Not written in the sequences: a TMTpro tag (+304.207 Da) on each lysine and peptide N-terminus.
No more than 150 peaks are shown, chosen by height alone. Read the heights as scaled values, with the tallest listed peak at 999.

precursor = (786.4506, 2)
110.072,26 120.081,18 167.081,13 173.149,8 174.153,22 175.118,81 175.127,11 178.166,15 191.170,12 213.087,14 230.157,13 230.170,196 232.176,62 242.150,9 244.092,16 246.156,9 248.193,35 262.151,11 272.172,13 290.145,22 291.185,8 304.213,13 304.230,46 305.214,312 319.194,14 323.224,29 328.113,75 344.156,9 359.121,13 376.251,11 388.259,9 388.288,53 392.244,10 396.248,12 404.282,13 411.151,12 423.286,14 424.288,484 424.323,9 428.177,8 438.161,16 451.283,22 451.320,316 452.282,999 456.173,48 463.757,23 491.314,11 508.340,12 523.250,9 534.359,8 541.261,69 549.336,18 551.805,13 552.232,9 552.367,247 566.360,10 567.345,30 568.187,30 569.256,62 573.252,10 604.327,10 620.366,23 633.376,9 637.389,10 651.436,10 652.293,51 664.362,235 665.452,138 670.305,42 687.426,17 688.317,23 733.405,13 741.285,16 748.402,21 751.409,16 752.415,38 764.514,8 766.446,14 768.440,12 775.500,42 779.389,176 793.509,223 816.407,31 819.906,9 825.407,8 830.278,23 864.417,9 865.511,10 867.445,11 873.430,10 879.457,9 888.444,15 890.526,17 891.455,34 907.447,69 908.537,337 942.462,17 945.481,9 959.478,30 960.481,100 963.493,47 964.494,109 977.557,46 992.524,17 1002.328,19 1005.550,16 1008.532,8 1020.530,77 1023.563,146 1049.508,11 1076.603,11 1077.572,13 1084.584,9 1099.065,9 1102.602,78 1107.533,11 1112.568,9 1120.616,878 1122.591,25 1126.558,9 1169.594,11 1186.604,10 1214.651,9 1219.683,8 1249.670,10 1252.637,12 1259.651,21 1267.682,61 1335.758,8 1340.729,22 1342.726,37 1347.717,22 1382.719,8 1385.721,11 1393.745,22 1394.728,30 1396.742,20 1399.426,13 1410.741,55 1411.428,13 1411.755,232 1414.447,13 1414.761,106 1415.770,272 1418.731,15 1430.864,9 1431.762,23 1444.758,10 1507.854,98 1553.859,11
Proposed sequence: FPN[+0.9840]DQLTK, secure, 99%
PTMs: deamidation on N3 | Molecular formula: C59[13C]14H116N12[15N]4O21 | Theoretical neutral mass: 1570.8852 Da | Mass error: +0.9 ppm | Cleavages seen: 7 of 7 | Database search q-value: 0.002 | Protein match: Myeloperoxidase (Mpo, P11247) | Species: Mus musculus
Matched peaks: 120.08: Imm-F, 213.09: internal PN[+0.9840], 242.15: internal QL, 244.09: internal DQ, 305.21: whole tag, 328.11: internal PN[+0.9840]D, 359.12: internal N[+0.9840]DQ, 424.29: a1, 451.32: y1, 452.28: b1, 456.17: internal PN[+0.9840]DQ, 534.36: y2-H2O, 549.34: b2, 551.81: y7-H2O++, 552.37: y2, 569.26: internal PN[+0.9840]DQL, 664.36: b3, 665.45: y3, 670.31: internal PN[+0.9840]DQLT, 775.50: y4-H2O, 779.39: b4, 793.51: y4, 879.46: a5, 890.53: y5-H2O, 907.45: b5, 908.54: y5, 1005.55: y6-H2O, 1020.53: b6, 1023.56: y6, 1102.60: y7-H2O, 1120.62: y7

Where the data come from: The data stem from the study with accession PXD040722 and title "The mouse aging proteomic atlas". Biological source: Mus musculus. Experimental condition: strain: C57BL/6J; genotype: wild type; mixed in run: ages 6, 15, 24 and 30 months. Peptides were generated by digestion with trypsin. Note that the instrument was Orbitrap Fusion Lumos.